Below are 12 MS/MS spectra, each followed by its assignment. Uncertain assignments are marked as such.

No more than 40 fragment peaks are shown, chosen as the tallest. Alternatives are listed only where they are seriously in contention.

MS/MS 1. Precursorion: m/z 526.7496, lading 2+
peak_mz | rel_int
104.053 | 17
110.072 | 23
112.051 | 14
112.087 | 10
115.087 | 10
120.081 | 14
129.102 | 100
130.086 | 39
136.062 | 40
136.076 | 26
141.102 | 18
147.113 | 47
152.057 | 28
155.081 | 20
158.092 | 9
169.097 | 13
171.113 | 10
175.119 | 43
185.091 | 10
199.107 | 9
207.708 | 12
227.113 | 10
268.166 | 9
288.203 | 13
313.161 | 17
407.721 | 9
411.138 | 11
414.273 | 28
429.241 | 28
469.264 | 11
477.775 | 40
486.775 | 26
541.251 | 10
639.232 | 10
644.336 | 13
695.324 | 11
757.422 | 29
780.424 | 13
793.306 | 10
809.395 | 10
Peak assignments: y1 147.113, y4 414.273, b3 411.138, b5 639.232, b7 793.306, y1-18 129.102, y1-17 130.086, b2-17 227.113, b3-98 313.161, b5-98 541.251, b7-98 695.324, int(PGL) 268.166, immonium M 104.053, immonium R-17 112.087
What it could be:
- SRS[+79.9663]PMPGLK, probability 0.95
- S[+79.9663]RSPMPGLK, probability 0.05
Positional isomers that this scan does not fully resolve.

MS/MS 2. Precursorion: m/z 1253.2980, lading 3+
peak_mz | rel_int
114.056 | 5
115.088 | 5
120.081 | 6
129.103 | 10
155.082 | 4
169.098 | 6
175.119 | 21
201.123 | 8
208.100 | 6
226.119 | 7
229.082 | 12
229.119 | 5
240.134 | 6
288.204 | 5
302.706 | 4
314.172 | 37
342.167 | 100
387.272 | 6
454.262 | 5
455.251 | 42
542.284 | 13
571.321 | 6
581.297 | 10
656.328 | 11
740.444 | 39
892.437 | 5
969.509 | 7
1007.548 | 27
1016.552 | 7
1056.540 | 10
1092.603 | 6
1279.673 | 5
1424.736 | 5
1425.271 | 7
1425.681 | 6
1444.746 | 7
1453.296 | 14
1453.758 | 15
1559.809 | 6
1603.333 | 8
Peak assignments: y1 175.119, y2 288.204, y3 387.272, y6 740.444, y19(2+) 1056.540, b1 114.056, b2 229.082, b3 342.167, b4 455.251, b5 542.284, b7 656.328, y12-98 1279.673, y19-98(2+) 1007.548, y21-98(2+) 1092.603, y32-98(2+) 1559.809, y33-98(2+) 1603.333, b6-18 581.297, a3 314.172, int(GP) 155.082, int(PA) 169.098, int(LS) 201.123, int(PQ) 226.119, int(DL) 229.119
What it could be:
- [+42.0106]-ADLLSGGVGPATSNGHAVPSPRPTVPSQTGS[+79.9663]PQQVIR, probability 0.60
- [+42.0106]-ADLLSGGVGPATSNGHAVPSPRPTVPS[+79.9663]QTGSPQQVIR, probability 0.15
- [+42.0106]-ADLLSGGVGPATSNGHAVPSPRPTVPSQT[+79.9663]GSPQQVIR, probability 0.05
Positional isomers that this scan does not fully resolve.

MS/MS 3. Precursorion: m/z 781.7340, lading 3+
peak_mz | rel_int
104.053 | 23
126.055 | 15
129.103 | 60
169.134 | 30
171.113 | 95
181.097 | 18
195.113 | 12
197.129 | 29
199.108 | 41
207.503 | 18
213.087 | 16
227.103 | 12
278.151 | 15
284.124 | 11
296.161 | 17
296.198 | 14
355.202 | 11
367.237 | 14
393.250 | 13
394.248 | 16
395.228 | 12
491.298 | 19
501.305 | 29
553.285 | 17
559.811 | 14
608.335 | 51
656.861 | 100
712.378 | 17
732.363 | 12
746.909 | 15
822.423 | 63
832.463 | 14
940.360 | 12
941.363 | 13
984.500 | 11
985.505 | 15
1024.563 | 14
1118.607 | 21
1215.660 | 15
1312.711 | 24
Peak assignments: y5 553.285, y8 822.423, y11 1118.607, y11(2+) 559.811, y12 1215.660, y12(2+) 608.335, y13 1312.711, y13(2+) 656.861, b2 199.108, b3 296.161, b4 395.228, y15-98(2+) 746.909, b2-18 181.097, b3-18 278.151, b9-18 832.463, a2 171.113, a4 367.237, int(PV-28) 169.134, int(PP) 195.113, int(PV) 197.129, int(PVV) 296.198, int(PPVV) 393.250, int(PPAK) 394.248, int(PPPAK) 491.298
What it could be:
- TPPVVASTPT[+79.9663]PPPAKPTAPSHGR, probability 0.75
- TPPVVAST[+79.9663]PTPPPAKPTAPSHGR, probability 0.10
- TPPVVAS[+79.9663]TPTPPPAKPTAPSHGR, probability 0.05
Positional isomers that this scan does not fully resolve.

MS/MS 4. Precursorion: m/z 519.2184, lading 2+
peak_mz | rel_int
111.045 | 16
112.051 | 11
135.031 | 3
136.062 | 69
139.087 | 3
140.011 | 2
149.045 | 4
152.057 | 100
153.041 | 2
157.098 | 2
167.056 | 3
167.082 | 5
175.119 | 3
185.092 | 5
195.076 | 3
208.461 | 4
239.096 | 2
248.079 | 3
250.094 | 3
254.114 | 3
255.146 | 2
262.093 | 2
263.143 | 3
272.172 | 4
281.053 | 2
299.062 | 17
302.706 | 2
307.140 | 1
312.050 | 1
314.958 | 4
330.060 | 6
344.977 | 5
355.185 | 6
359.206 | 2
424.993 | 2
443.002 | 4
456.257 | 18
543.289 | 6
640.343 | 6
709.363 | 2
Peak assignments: y1 175.119, y2 272.172, y3 359.206, y4 456.257, y5 543.289, y6 640.343, y2-17 255.146, y5-18(2+) 263.143, y7-98 709.363, y7-98(2+) 355.185
What it could be:
- ETS[+79.9663]PSPSPR, probability 0.98

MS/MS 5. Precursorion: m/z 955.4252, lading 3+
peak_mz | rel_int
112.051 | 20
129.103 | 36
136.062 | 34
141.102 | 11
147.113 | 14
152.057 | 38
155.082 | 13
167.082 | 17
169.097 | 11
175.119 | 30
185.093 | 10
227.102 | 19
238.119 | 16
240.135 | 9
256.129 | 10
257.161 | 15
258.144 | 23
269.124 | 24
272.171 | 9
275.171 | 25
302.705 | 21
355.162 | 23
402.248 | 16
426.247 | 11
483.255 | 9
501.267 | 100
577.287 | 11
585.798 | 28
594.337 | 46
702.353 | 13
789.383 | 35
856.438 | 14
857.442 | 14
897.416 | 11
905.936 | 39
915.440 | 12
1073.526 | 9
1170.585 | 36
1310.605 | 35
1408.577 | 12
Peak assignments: y1 175.119, y3 402.248, y6 702.353, y7 789.383, y10 1073.526, y11 1170.585, y11(2+) 585.798, b2 185.093, b3 256.129, y11-17(2+) 577.287, b2-18 167.082, b3-18 238.119, int(PGN) 269.124
What it could be:
- PSATTASTNGANGASAS[+79.9663]PAPGNLSANDNIR, probability 0.35
- PSATTAS[+79.9663]TNGANGASASPAPGNLSANDNIR, probability 0.20
- PSATT[+79.9663]ASTNGANGASASPAPGNLSANDNIR, probability 0.10
- PSAT[+79.9663]TASTNGANGASASPAPGNLSANDNIR, probability 0.10
Positional isomers that this scan does not fully resolve.

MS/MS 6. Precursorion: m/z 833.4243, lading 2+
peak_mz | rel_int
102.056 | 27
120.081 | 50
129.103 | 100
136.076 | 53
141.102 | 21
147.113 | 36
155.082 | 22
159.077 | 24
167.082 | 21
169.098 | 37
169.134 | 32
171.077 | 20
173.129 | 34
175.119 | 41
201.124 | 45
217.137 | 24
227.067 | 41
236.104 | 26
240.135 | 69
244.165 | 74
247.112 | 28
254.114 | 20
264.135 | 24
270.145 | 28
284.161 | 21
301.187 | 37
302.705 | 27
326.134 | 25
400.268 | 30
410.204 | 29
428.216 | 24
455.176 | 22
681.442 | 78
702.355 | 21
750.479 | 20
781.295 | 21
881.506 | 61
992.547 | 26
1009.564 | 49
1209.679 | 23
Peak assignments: y1 147.113, y2 244.165, y3 400.268, y6 681.442, b2 159.077, y1-18 129.103, y8-98 881.506, y9-98 1009.564, y11-98 1209.679, b3-18 240.135, b5-18 428.216
What it could be:
- ASVTSIQMS[+79.9663]PALRPK, probability 0.99

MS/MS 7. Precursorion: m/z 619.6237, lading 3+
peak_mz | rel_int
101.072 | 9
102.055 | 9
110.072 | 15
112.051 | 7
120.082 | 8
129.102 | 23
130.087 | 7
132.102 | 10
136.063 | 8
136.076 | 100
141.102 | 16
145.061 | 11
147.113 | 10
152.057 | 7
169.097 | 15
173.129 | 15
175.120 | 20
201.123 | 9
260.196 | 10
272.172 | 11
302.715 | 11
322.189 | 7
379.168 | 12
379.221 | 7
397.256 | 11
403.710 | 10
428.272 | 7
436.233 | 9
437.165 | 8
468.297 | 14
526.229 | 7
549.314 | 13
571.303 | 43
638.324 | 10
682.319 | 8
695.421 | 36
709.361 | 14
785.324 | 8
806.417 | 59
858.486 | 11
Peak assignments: y1 175.120, y5 638.324, y6 709.361, y7 806.417, y7(2+) 403.710, b2 145.061, b7-98 526.229, b9-98 682.319, immonium Q 101.072, immonium F 120.082
What it could be:
- SGSGS[+79.9663]PAGVGTLPATQFSR, probability 0.65
- SGS[+79.9663]GSPAGVGTLPATQFSR, probability 0.10
- SGSGSPAGVGT[+79.9663]LPATQFSR, probability 0.05
Positional isomers that this scan does not fully resolve.

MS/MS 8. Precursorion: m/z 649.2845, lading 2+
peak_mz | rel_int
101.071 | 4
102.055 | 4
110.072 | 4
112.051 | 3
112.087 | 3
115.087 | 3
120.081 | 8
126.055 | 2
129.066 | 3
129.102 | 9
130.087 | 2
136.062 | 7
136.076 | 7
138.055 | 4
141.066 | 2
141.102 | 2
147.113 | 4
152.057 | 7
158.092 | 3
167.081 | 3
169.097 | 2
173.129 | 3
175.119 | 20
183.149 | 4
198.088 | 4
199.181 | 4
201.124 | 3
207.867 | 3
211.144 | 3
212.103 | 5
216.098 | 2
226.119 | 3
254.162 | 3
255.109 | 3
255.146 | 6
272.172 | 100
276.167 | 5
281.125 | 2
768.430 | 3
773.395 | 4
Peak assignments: y1 175.119, y2 272.172, y6 773.395, b2 129.066, y1-17 158.092, y2-18 254.162, y2-17 255.146, b3-98 212.103, a2 101.071, int(SL-28) 173.129, int(NT-18) 198.088, int(SL) 201.124, int(NT) 216.098, immonium R-17 112.087
What it could be:
- AGT[+79.9663]NTSLWDPR, probability 0.60
- AGTNT[+79.9663]SLWDPR, probability 0.40
Positional isomers that this scan does not fully resolve.

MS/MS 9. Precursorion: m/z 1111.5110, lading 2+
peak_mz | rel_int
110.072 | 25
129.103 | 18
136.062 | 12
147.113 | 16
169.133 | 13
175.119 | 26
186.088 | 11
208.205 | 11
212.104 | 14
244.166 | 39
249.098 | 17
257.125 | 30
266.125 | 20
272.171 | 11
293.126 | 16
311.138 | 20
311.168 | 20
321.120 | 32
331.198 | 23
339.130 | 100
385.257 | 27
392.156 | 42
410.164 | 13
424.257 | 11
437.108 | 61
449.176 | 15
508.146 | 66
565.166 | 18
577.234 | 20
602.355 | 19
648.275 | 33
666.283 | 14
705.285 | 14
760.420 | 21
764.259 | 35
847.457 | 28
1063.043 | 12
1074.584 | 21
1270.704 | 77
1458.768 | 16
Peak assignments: y1 147.113, y2 244.166, y3 331.198, y6 602.355, y8 760.420, y9 847.457, y11 1074.584, y13 1270.704, y15 1458.768, b4 437.108, b5 508.146, b6 565.166, b8 764.259, y1-18 129.103, b4-98 339.130, b5-98 410.164, b8-98 666.283, int(GQ) 186.088, int(AGQ) 257.125, int(PVNL) 424.257
What it could be:
- [-17.0265]-QSS[+79.9663]AAGQAGMPVNLSGTGLTSPK, probability 0.50
- [-17.0265]-QS[+79.9663]SAAGQAGMPVNLSGTGLTSPK, probability 0.45
Positional isomers that this scan does not fully resolve.

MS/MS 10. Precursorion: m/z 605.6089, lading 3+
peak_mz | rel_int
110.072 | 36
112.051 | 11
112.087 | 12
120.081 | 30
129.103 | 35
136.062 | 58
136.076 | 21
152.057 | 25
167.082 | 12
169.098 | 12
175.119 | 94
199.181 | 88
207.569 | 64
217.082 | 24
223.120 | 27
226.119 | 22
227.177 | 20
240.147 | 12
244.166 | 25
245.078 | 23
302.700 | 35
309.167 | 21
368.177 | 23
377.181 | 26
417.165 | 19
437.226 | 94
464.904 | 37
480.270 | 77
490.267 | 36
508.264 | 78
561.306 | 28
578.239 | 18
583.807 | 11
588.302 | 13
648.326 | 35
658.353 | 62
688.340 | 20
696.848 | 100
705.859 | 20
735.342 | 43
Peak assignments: y1 175.119, y3 377.181, y4 490.267, y5 561.306, y6 658.353, b2 227.177, a2 199.181, immonium R-17 112.087
What it could be:
- LLPES[+79.9663]RAET[+79.9663]PAISDR, probability 0.90

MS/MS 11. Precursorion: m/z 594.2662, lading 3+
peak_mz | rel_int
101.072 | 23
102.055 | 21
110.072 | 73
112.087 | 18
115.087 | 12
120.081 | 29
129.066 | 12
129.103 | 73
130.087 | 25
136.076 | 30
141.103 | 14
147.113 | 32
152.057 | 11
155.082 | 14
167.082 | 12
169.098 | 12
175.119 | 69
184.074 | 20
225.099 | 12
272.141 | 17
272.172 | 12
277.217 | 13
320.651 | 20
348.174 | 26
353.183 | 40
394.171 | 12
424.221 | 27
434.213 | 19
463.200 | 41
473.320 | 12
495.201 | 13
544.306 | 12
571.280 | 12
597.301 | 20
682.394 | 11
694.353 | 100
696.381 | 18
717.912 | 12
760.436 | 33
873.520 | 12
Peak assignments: y1 175.119, y4 473.320, y7 760.436, y8 873.520, b2 225.099, immonium Q 101.072, immonium E 102.055, immonium H 110.072, immonium R-17 112.087
What it could be:
- HSGS[+79.9663]SDEQLGTELGKR, probability 0.45
- HSGSS[+79.9663]DEQLGTELGKR, probability 0.40
Positional isomers that this scan does not fully resolve.

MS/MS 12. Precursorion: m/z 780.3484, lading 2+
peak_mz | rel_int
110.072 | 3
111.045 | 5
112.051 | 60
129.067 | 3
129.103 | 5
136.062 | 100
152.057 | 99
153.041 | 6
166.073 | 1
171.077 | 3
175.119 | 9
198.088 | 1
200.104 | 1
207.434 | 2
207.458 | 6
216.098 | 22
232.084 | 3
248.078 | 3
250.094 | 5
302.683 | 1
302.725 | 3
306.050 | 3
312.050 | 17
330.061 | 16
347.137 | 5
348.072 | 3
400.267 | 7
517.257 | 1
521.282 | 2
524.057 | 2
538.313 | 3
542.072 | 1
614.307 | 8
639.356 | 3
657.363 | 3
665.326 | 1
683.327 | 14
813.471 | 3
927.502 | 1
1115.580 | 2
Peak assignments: y1 175.119, y3 400.267, b2 216.098, b3 347.137, y6-98 657.363, y8-98 813.471, y9-98 927.502, y11-98 1115.580, b2-18 198.088
What it could be:
- TNMSTNGVTSS[+79.9663]PKR, probability 0.65
- TNMSTNGVTS[+79.9663]SPKR, probability 0.15
- TNMSTNGVT[+79.9663]SSPKR, probability 0.10
Positional isomers that this scan does not fully resolve.

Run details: This sample is of Neurospora crassa origin. The digestion used trypsin. For these measurements the instrument was Q Exactive.